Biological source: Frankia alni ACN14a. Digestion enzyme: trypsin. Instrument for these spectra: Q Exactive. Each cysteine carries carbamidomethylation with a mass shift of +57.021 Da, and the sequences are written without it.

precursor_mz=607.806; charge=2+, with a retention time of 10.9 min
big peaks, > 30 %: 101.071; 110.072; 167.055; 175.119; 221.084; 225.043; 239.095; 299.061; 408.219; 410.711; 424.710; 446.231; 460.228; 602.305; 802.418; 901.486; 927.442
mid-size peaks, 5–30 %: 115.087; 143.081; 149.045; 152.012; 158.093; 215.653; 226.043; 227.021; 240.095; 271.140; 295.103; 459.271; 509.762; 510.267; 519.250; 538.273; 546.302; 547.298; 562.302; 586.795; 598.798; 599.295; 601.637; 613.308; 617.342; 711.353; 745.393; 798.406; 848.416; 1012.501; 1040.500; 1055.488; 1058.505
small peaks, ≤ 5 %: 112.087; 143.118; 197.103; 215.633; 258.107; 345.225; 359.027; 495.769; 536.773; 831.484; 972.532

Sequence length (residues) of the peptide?
Number of residues: 11.

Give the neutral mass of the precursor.
With 1.00728 as the proton mass, (m/z − 1.00728) × 2 = 1213.597 Da.

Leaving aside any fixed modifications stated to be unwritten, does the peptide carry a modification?
Modifications to report: none.

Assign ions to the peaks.
y1 at 175.119, y3 at 345.225, y5 at 602.305, y7 2+ at 408.219, y9 2+ at 536.773, b2 at 143.081, b3 at 271.140, b6 at 613.308, b10 at 1040.500, y1-NH3 at 158.093, y7-NH3 at 798.406, y8-NH3 at 927.442, a2 at 115.087, a10 at 1012.501, parent-H2O 2+ at 598.798, parent-NH3 2+ at 599.295, immonium Q at 101.071, immonium R-NH3 at 112.087

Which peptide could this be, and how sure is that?
AAQEGRPCGIR (prob. 99%)
Likely co-fragmented peptide: GGAGARPSGHAVGQASGGVAR/3 at m/z 607.31, with y5 at 459.271, y6 at 546.302, b9 at 711.353, y8 at 745.393, y9 at 802.418, b10 at 848.416, y10 at 901.486